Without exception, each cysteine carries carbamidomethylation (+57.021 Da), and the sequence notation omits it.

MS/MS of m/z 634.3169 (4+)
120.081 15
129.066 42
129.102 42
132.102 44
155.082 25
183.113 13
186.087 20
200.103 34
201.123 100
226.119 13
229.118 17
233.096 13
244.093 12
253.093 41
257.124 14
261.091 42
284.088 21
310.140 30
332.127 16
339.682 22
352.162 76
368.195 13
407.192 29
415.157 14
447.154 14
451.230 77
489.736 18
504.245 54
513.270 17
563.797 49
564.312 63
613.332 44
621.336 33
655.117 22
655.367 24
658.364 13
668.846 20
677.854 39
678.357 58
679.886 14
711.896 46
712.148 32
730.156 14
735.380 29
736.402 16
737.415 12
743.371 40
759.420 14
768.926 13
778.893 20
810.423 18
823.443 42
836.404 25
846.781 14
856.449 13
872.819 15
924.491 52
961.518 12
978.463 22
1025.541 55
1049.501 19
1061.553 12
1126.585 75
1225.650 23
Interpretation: DHVVLGGGQDAMEVTTTSTRQGKF
Estimated confidence: 99%
Modifications: none
Formula: C106H172N32O38S
Calculated mass: 2533.2231 Da
Mass error: +6.1 ppm
Explained intensity: 66%
Bonds covered: 16 of 23
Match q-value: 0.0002
Protein: Eukaryotic translation initiation factor 3 subunit I (LOC113494477, A0A7E5VK21)
Residues: 243-266
Taxon: Trichoplusia ni
Observed mass: 2533.238 Da
Peak assignments: 120.081 = immonium F, 183.113 = int(VT-H2O), 186.087 = int(GQ), 201.123 = int(VT), 226.119 = b4 2+, 229.118 = int(EV), 233.096 = int(ME-CO), 244.093 = int(QD), 253.093 = b2, 261.091 = int(ME), 332.127 = int(AME), 339.682 = b7 2+, 352.162 = b3, 368.195 = b8 2+, 447.154 = int(DAME), 451.230 = b4, 489.736 = b10 2+, 513.270 = y9 2+, 563.797 = y10 2+, 564.312 = b5, 613.332 = y11 2+, 621.336 = b6, 668.846 = y12-H2O 2+, 677.854 = y12 2+, 678.357 = b7, 735.380 = b8, 743.371 = y13 2+, 778.893 = y14 2+, 823.443 = y7, 836.404 = y15 2+, 924.491 = y8, 978.463 = b10, 1025.541 = y9, 1049.501 = b11, 1126.585 = y10, 1225.650 = y11

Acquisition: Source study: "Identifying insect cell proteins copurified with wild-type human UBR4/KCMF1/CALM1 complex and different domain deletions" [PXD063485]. Sampled organism(s): Trichoplusia ni. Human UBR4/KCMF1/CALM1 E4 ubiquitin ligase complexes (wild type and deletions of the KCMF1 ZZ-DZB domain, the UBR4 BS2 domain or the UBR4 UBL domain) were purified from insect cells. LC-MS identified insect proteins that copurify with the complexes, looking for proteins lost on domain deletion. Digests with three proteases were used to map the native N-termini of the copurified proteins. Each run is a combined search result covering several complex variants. The sample: strain: High Five cells; material: purified recombinant human UBR4/KCMF1/CALM1 complex with copurified insect proteins; extract: HisTrap affinity and size-exclusion purification. The digesting enzyme was Asp-N. Fragment spectra were generated by HCD and measured on Orbitrap Exploris 480.